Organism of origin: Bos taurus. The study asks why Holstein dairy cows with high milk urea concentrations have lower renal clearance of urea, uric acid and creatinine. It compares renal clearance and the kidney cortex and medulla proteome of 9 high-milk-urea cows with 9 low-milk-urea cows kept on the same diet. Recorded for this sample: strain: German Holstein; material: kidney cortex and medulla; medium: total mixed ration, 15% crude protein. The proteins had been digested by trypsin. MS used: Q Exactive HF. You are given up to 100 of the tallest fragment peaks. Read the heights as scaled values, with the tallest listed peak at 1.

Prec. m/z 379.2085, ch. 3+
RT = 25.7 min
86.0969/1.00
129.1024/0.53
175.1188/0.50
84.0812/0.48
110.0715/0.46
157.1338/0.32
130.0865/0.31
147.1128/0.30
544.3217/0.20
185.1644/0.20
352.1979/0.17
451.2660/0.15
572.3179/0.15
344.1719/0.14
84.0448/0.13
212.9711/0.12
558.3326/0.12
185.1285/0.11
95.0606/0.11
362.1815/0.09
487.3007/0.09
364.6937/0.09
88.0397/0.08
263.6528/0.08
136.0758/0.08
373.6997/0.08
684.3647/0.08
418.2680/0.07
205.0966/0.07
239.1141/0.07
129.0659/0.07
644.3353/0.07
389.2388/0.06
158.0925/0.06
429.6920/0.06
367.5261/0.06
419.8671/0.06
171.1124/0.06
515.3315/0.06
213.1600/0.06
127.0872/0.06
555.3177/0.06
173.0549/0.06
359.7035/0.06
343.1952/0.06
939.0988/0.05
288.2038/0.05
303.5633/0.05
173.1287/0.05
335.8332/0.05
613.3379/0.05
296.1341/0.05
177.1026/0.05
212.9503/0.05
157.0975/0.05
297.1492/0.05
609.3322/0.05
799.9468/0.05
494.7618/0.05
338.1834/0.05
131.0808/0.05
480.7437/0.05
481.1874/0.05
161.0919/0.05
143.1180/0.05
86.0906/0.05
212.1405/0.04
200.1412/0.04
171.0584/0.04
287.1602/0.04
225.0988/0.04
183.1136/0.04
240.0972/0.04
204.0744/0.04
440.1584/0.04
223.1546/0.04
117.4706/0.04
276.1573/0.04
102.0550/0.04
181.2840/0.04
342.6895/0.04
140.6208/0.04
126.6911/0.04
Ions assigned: [(147.1128, "y1"), (276.1573, "y2"), (389.2388, "y3"), (263.6528, "y4++"), (613.3379, "y5"), (684.3647, "y6"), (342.6895, "y6++"), (240.0972, "b2"), (129.1024, "y1-H2O"), (130.0865, "y1-NH3"), (84.0448, "a1"), (296.1341, "internal-ASH"), (338.1834, "internal-SHL"), (84.0812, "imm. K-NH3"), (86.0969, "imm. L/I"), (102.0550, "imm. E"), (110.0715, "imm. H")]
Candidates:
1) [Gln->pyro-Glu]-QQLVASHLEK 99%
Modified residues: cyclisation to pyroglutamate on the N-terminus | Calculated monoisotopic mass: 1134.6033 Da | Precursor mass error: +0.3 ppm | Share of listed intensity explained: 41% | Cleavages seen: 7 of 9 | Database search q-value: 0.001 | Species: Bos taurus